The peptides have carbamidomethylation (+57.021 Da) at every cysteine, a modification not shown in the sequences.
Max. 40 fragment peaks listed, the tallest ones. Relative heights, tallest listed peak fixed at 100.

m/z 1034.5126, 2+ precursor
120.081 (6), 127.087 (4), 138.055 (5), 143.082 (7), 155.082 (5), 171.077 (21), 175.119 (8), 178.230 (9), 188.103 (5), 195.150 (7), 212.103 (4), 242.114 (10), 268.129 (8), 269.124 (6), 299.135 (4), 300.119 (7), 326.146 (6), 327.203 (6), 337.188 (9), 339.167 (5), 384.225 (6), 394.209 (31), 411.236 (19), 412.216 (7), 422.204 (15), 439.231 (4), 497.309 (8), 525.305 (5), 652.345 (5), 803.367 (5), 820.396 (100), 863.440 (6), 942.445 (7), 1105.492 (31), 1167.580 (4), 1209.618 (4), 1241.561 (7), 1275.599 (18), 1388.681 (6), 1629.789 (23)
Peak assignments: [(175.119, "y1"), (820.396, "y8"), (1105.492, "y11"), (1275.599, "y13"), (1388.681, "y14"), (1629.789, "y17"), (155.082, "b2"), (269.124, "b3"), (326.146, "b4"), (439.231, "b5"), (803.367, "y8-NH3"), (422.204, "b5-NH3"), (127.087, "a2"), (411.236, "a5"), (143.082, "internal P[Oxidation]G-CO"), (171.077, "internal P[Oxidation]G"), (212.103, "internal PN"), (242.114, "internal P[Oxidation]GA"), (268.129, "internal P[Oxidation]GP"), (339.167, "internal P[Oxidation]GPA"), (412.216, "internal P[Oxidation]GAIG"), (525.305, "internal P[Oxidation]GAIGL")]
Likeliest peptide: GPNGLP[Oxidation]GAIGLP[Oxidation]GDP[Oxidation]GPASYGR (prob. 35%)
Neutral mass: 2067.011 Da

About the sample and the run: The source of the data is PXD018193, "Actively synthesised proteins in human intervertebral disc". Derived from Homo sapiens. Digestion of the proteins employed trypsin. How were the spectra acquired? On Orbitrap Fusion Lumos, using HCD.